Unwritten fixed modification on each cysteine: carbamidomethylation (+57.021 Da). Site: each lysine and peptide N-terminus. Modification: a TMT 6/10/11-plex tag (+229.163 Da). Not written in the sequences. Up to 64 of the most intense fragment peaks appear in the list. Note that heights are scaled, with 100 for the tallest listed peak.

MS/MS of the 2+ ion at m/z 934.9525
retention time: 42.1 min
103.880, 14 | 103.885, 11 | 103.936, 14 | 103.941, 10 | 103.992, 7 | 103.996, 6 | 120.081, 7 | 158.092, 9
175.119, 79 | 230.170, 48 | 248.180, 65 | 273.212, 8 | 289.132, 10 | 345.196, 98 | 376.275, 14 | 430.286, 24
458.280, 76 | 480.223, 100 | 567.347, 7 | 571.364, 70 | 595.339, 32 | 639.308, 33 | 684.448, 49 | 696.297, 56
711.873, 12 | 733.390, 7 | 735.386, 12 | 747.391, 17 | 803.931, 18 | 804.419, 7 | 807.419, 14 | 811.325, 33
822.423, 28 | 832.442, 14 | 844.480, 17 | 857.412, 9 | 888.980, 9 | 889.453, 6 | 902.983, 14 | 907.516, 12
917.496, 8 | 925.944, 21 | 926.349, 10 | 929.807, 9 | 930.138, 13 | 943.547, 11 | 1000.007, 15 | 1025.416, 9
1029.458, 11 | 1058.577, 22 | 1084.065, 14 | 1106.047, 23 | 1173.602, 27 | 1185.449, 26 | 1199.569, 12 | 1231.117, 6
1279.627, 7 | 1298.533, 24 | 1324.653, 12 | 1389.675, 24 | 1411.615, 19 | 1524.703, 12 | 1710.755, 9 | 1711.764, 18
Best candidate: DILLCVDDTDSSMR - 0.99
Modifications: only the fixed ones
Molecular formula: C73[13C]4H130N19[15N]O29S2
Explained intensity: 61%
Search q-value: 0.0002
Residues the ladder does not order: T9-D10, S11-M13
What each peak is:
ion	m/z
y1	175.119
y4	480.223
y6	696.297
y7	811.325
y8	926.349
y9	1025.416
y10	1185.449
y11	1298.533
y12	1411.615
y13	1524.703
b1	345.196
b2	458.280
b3	571.364
b4	684.448
b5	844.480
b6	943.547
b7	1058.577
b8	1173.602
b10	1389.675
y1-17	158.092
y2-17	289.132
a2	430.286
precursor-18^2	925.944
whole tag	230.170

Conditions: Material from Oceanidesulfovibrio marinus was analysed. The sample: run type: fraction series; strain: CS1; material: cells. The protein sample was treated with trypsin for digestion. Fragmentation by HCD; spectra measured on Q Exactive Plus.